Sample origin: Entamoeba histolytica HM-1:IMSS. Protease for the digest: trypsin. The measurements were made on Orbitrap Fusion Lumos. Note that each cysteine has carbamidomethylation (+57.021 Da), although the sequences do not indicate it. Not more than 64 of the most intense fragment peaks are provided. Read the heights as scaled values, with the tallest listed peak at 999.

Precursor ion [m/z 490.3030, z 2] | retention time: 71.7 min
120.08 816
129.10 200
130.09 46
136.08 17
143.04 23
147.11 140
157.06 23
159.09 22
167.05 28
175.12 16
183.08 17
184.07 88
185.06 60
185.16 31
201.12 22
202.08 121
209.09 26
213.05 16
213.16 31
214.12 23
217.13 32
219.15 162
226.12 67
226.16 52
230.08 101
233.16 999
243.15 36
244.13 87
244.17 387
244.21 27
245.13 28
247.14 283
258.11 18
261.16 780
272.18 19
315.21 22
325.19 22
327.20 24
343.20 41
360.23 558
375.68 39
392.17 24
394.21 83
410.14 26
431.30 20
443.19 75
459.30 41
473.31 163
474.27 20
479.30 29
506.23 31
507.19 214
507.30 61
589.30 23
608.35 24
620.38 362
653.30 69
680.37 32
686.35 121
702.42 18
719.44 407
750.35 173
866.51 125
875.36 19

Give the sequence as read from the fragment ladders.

With m/z 490.3030 and charge 2+, the precursor has a neutral mass of 978.591 Da.

y ladder as read from the C-terminus, with water plus a proton (19.018) as the base:
y1 147.11: +128.09 = K
y? 473.31: +326.20 = a gap (residues unknown)
y? 866.51: +393.20 = a gap (residues unknown)
From the final y ion to the full peptide (MH+): 113.09 = L/I

Reading the b ions from the N-terminus, with a proton (1.007) as the start:
b2 261.16: +260.15 = tentatively F + L/I, order unknown
b3 360.23: +99.07 = V
b4 507.30: +147.07 = F
b5 620.38: +113.08 = L/I
b6 719.44: +99.06 = V
From the end of the b ladder to the whole peptide (MH+, less water): 242.15 = tentatively K + N, order unknown

Given the precursor mass, the b ion at 261.16 and the y ion at 866.51 break bonds that are 147.06 apart: F
Given the precursor mass, the b ion at 719.44 and the y ion at 147.11 break bonds that are 114.06 apart: N

The peptide that matches is LFVFIVNK, with a calculated mass of 978.590 Da. The masses do not tell L from I, so that choice is not read from the ladders.

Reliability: confident, 99%
Explained peaks: 120.08 is imm. F; 129.10 is y1-H2O; 130.09 is y1-NH3; 147.11 is y1; 185.16 is internal-IV-CO; 213.16 is internal-IV; 214.12 is internal-VN; 219.15 is internal-FV-CO; 233.16 is a2; 243.15 is b2-H2O; 244.13 is y2-NH3; 247.14 is internal-FV; 261.16 is b2; 327.20 is internal-IVN; 343.20 is y3-NH3; 360.23 is b3; 394.21 is internal-FVF; 459.30 is internal-VFIV; 473.31 is y4; 474.27 is internal-FIVN; 479.30 is a4; 507.30 is b4; 620.38 is b5; 702.42 is y6-NH3; 719.44 is b6; 866.51 is y7